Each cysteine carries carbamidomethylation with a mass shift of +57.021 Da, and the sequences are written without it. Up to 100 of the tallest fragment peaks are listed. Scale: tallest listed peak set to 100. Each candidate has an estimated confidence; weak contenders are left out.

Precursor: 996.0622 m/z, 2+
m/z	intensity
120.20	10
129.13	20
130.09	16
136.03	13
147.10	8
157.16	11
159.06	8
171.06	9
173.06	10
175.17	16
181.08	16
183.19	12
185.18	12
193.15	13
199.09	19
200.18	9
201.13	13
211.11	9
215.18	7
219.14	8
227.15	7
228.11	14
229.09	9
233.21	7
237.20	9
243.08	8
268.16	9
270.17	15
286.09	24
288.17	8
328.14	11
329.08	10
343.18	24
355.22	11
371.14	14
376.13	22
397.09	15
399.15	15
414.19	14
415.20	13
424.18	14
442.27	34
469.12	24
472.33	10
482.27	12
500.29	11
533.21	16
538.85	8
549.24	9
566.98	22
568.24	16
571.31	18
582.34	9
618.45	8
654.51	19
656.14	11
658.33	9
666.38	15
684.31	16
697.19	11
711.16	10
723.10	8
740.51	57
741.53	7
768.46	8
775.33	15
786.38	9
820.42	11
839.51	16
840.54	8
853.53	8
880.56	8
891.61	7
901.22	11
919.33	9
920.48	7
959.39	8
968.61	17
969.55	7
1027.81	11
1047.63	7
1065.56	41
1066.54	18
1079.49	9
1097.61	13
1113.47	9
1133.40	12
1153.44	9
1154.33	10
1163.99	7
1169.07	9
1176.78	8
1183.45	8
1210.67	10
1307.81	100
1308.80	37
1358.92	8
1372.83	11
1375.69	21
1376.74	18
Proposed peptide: GDLGVELPLEEVPLVQKR, 0.99
Mods: none
Formula: C89H151N23O28
Share of listed intensity explained: 37%
Bond coverage: 12 of 17
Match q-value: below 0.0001
Protein match: Pyruvate kinase (pyk, I7GAS3)
Residues: 243-260
Stretches of unproven order: G1-D2, P13-K17
Ion assignments:
- 175.17: y1
- 740.51: y6
- 839.51: y7
- 968.61: y8
- 1097.61: y9
- 1210.67: y10
- 1307.81: y11
- 654.51: y11++
- 711.16: y12++
- 853.53: y15++
- 173.06: b2
- 286.09: b3
- 343.18: b4
- 442.27: b5
- 571.31: b6
- 684.31: b7
- 157.16: y1-H2O
- 268.16: b3-H2O
- 424.18: b5-H2O
- 666.38: b7-H2O
- 414.19: a5 or y3-NH3
- 741.53: y6 M+1
- 840.54: y7 M+1
- 969.55: y8 M+1
- 1308.80: y11 M+1

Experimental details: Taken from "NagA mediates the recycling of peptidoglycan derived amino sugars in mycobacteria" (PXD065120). Organism of origin: Mycolicibacterium smegmatis. Experimental condition: material: whole cells; medium: Middlebrook 7H9; time: mid-exponential phase (OD600 0.8); genotype: nagA deletion mutant. The proteins had been digested by trypsin. MS used: Orbitrap Fusion. Fragment m/z values are accurate only to about 0.5.